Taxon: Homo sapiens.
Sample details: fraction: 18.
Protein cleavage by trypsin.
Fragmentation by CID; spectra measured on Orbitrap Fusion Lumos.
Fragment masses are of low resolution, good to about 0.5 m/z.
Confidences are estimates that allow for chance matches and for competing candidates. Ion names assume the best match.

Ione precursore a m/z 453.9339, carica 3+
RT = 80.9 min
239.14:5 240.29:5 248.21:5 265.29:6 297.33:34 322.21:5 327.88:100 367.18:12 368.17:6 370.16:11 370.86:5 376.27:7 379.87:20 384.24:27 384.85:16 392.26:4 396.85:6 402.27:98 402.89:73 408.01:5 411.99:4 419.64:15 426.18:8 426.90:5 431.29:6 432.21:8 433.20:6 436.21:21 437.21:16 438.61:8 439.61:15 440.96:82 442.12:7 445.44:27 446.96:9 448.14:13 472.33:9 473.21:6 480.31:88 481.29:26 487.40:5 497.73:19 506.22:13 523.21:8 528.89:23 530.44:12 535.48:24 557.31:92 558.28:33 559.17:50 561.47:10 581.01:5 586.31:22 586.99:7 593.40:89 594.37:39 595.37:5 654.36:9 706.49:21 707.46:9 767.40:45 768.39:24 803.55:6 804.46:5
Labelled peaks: b3(2+) (297.33) | b1 (367.18) | y1 (376.27) | y4(2+) (384.24) | y5(2+) (440.96) | precursor-H2O(3+) (448.14) | b2 (480.31) | b2 iso1 (481.29) | y2-H2O (487.40) | y6(2+) (497.73) | b3 (593.40) | b3 iso1 (594.37) | y4 (767.40) | y4 iso1 (768.39)
Matches:
1. (tmt)-HLLMMEK(tmt) 70%